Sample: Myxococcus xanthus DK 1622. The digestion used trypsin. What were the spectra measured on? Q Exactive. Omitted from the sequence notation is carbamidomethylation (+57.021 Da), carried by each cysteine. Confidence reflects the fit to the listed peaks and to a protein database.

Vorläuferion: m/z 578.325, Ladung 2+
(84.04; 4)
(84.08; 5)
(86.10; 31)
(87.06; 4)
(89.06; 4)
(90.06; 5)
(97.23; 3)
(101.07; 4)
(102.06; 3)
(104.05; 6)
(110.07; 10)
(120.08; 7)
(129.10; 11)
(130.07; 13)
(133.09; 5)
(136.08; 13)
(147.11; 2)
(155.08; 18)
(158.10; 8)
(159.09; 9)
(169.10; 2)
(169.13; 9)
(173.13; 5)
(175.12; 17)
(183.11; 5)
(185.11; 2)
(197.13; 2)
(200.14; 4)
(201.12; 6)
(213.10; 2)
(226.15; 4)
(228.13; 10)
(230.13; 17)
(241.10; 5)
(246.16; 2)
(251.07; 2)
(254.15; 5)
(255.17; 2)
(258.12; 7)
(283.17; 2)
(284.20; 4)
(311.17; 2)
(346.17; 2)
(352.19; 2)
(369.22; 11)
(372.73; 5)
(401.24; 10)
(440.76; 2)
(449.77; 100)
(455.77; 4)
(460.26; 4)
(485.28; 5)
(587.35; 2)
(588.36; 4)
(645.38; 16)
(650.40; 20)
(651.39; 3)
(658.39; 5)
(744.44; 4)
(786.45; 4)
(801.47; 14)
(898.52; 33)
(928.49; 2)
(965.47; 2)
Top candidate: WAPGVGKVWR, 99%
Modifications: none; Calculated mass: 1154.6349 Da; Bond coverage: 8 of 9; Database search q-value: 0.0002; Protein match: Porin (MXAN_5855, Q1D031); Location: 167-176; Neutral mass: 1154.635 Da
Assignments: 84.08 (immonium K-NH3); 155.08 (internal PG); 159.09 (immonium W); 169.10 (internal AP); 175.12 (y1); 230.13 (a2); 254.15 (internal PGV); 258.12 (b2); 311.17 (internal PGVG); 372.73 (y6^2+); 401.24 (y7^2+); 449.77 (y8^2+); 460.26 (y3); 485.28 (y9^2+); 588.36 (y4); 645.38 (y5); 744.44 (y6); 801.47 (y7); 898.52 (y8)